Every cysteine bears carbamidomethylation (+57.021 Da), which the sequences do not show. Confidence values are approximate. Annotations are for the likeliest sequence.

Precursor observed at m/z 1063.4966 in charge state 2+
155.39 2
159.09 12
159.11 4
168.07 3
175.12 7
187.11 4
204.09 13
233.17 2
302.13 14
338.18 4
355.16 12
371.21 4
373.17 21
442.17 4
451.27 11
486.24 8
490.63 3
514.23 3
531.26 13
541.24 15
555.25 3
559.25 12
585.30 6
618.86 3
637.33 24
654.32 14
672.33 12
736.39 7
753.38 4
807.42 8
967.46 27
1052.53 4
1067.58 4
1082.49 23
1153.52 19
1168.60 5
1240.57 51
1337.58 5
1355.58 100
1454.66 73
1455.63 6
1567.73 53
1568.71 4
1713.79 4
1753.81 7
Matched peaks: y12+ at 1355.58; y13+ at 1454.66; y14+ at 1567.73; y11+ at 1240.57; y8+ at 967.46; y5+ at 637.33; y9+ at 1082.49; b4+ at 373.17; y10+ at 1153.52; b5-H2O+ at 541.24; b6-H2O+ at 654.32; b3+ at 302.13; a5+ at 531.26; b5+ at 559.25; b6+ at 672.33; b4-H2O+ at 355.16; immonium W at 159.09; y3+ at 451.27; DAWL internal at 486.24; y7+ at 807.42; y1+ at 175.12; y15+ at 1753.81; y6+ at 736.39; y12-H2O+ at 1337.58; b2+ at 187.11; y2+ at 338.18; a2+ at 159.11; AWL internal at 371.21; b7-H2O+ at 753.38
Best match: SVDAWLVDSADCAVGELYR
Certainty: secure
Chemical formula: C92H140N24O32S | Precursor mass error: +0.0 ppm | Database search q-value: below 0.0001 | Species: Sordaria macrospora | Residues whose order the peaks leave open: S1-V2, G15-E16

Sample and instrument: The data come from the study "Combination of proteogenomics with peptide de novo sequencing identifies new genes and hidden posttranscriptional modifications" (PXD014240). Organism of origin: Sordaria macrospora. Sample details: strain: R19027 (wild type); genotype: wild type; genome: PRJNA391581; material: mycelium; time: 7 days; medium: BMM liquid medium; method: trypsin digestion, pH 8. The peptides come from proteins digested with trypsin.